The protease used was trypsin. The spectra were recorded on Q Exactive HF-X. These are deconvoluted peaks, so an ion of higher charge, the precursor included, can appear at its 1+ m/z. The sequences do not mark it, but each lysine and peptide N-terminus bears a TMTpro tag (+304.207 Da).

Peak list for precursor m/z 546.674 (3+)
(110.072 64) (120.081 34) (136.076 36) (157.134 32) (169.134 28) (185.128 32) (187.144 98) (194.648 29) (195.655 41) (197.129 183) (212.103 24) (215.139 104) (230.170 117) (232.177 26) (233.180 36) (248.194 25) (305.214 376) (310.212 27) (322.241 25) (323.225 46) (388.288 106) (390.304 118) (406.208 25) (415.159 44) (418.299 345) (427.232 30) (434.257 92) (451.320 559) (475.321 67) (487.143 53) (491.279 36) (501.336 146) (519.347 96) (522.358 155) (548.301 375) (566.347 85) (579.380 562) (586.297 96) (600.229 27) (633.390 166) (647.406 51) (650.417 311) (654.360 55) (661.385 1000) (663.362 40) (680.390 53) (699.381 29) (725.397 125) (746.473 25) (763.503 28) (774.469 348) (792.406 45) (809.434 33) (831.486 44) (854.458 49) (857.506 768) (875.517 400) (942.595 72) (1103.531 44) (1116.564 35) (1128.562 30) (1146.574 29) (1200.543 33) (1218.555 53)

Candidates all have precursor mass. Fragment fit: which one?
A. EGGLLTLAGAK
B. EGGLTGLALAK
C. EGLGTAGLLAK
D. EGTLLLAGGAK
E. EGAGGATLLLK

The answer is A. Matched b and y ions: 11 for A, 6 for B, 5 for C, 5 for D and 3 for E.

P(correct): 0.99
Peak labels: 157.134 int. LA-CO, 185.128 int. LA, 187.144 int. LT-CO, 197.129 int. LT-H2O, 215.139 int. LT, 305.214 intact tag, 434.257 b(1), 451.320 y(1), 491.279 b(2), 522.358 y(2), 548.301 b(3), 579.380 y(3), 633.390 y(4)-NH3, 650.417 y(4), 661.385 b(4), 746.473 y(5)-NH3, 763.503 y(5), 774.469 b(5), 857.506 b(6)-H2O, 875.517 b(6)